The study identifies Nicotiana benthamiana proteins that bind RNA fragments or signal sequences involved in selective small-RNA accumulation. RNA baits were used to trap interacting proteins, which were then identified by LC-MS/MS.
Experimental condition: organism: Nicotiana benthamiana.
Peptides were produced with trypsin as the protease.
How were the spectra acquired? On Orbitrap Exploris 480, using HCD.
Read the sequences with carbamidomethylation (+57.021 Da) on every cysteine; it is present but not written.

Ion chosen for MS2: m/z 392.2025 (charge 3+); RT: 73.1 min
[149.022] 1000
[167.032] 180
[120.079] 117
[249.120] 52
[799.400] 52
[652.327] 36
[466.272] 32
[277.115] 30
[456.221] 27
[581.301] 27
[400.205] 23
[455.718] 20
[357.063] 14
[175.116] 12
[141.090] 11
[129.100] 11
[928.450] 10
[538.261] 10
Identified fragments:
y1+ 175.116
y3+ 466.272
y4+ 581.301
y5+ 652.327
y6+ 799.400
y6++ 400.205
y7+ 928.450
y8++ 538.261
y7-H2O++ 455.718
y7-NH3++ 456.221
Imm-F 120.079
Call: VFEFADKYR
Probability: 99%
Modified residues: none
Share of listed intensity explained: 22%
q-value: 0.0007
Measured neutral mass: 1173.586 Da
Order not shown by the fragments: K7-Y8